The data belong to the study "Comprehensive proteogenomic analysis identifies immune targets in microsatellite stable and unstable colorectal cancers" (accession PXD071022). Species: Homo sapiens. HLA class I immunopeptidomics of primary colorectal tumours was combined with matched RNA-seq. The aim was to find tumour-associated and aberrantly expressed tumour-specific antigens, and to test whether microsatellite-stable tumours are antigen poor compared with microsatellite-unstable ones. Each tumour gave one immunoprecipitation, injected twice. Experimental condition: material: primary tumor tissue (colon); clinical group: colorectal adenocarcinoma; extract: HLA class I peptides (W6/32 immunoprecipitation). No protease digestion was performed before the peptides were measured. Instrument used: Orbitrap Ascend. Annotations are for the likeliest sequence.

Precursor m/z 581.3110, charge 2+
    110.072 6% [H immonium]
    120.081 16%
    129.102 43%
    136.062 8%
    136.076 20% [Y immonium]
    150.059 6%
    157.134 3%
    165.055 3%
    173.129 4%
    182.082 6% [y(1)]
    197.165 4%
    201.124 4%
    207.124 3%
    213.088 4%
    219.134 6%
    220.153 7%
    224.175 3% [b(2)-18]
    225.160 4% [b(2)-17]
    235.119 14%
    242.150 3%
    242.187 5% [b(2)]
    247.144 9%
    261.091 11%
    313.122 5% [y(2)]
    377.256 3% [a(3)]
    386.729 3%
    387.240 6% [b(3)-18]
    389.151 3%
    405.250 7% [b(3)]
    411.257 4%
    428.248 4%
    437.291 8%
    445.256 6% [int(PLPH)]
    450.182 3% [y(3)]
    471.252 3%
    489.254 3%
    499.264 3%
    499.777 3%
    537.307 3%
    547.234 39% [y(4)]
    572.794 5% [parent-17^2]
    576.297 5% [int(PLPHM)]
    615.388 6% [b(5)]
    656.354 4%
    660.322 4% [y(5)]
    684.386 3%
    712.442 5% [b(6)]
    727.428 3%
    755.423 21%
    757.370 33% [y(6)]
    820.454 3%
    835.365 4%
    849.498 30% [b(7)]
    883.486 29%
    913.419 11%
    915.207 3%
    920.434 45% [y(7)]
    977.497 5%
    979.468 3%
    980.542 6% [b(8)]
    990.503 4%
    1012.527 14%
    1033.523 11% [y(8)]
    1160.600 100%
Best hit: KIYPLPHMY (0.99)
PTMs: none
Molecular formula: C57H84N12O12S
Mass error: +1.9 ppm
Protein match: Succinate dehydrogenase [ubiquinone] iron-sulfur subunit, mitochondrial (SDHB, P21912)
Protein's organism: Homo sapiens
Neutral mass: 1160.607 Da